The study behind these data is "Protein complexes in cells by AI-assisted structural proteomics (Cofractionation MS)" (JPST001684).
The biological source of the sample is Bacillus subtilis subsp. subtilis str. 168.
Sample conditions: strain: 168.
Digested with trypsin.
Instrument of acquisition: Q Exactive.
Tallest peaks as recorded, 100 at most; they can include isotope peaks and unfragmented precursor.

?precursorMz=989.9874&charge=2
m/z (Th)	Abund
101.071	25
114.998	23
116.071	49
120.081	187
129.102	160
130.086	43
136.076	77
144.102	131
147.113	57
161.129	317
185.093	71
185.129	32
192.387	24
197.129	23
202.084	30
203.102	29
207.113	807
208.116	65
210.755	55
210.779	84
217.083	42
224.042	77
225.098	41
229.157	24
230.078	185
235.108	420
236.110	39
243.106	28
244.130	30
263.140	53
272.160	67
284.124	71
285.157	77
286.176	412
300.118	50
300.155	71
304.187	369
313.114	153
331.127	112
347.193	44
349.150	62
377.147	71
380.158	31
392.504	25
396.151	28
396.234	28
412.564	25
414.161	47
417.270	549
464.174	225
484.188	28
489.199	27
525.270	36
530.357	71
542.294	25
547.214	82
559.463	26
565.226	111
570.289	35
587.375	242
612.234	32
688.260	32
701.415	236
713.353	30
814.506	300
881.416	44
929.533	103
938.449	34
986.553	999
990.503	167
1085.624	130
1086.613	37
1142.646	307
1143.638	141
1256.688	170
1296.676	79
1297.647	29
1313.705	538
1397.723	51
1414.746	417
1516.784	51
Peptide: unassigned
Observed mass: 1977.960 Da